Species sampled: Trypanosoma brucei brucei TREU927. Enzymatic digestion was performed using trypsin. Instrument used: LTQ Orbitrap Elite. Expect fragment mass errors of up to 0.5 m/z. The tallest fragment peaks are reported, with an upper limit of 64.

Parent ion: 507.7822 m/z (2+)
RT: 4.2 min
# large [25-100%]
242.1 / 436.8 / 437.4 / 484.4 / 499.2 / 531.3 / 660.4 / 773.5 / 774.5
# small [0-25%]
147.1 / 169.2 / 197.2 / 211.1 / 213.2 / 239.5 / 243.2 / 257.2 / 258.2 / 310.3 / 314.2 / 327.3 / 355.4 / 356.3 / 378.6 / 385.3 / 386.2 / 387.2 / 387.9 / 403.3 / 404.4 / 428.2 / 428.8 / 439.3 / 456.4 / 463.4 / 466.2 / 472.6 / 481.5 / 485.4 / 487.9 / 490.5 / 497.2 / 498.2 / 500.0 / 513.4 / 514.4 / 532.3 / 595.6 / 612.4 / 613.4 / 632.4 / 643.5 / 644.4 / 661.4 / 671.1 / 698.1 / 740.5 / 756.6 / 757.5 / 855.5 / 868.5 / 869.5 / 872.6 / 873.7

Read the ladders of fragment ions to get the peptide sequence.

Precursor m/z 507.7822 at 2+ works out to 1013.550 Da neutral mass.

y ions: C-terminus first, starting mass water plus a proton (19.018):
y1 147.1: +128.1 = K/Q
y3 403.3: +256.2 = maybe K/Q + K/Q
y4 531.3: +128.0 = K/Q
y5 660.4: +129.1 = E
y6 773.5: +113.1 = L/I
y7 872.6: +99.1 = V
MH+ exceeds the last y ion by 142.0, corresponding to maybe A + A

b-ion ladder, read starting at the N-terminus, from a single proton (1.007):
b? 242.1: +241.1 = a mass that would fit K/Q + L/I
b? 355.4: +113.3 = L/I
b? 484.4: +129.0 = E
b? 612.4: +128.0 = K/Q
b? 740.5: +128.1 = K/Q
b? 868.5: +128.0 = K/Q
Gap from the last b ion to MH+ - H2O: 128.0 = K/Q

Result: [142.0 Da]VLE(K/Q)(K/Q)(K/Q)(K/Q), incomplete where a mass is shown. Each L may be isoleucine.

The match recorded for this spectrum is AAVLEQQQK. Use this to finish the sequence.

142.0: AA, 142.074 by calculation
Whole peptide: calculated 1013.551 Da, measured 1013.550.

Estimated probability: 0.99
Peak annotations: y7(2+) (436.8), y6 (773.5), y5 (660.4), precursor-H2O(2+) (499.2), b3 (242.1), y4 (531.3), b5 (484.4), y6 13C (774.5), b4 (355.4), y5 13C (661.4), y6(2+) (387.2), b8 (868.5), b6 (612.4), y3 (403.3), b5 13C (485.4), y7 (872.6), b7 (740.5), a4 (327.3), b8 13C (869.5), y2-NH3 (258.2), y7 13C (873.7), y4 13C (532.3), y3-H2O (385.3), y4-NH3 (514.4), b6 13C (613.4), y3 13C (404.4), y7-NH3 (855.5), y4-H2O (513.4), b4 13C (356.3), y2-H2O (257.2), y1 (147.1), a5 (456.4)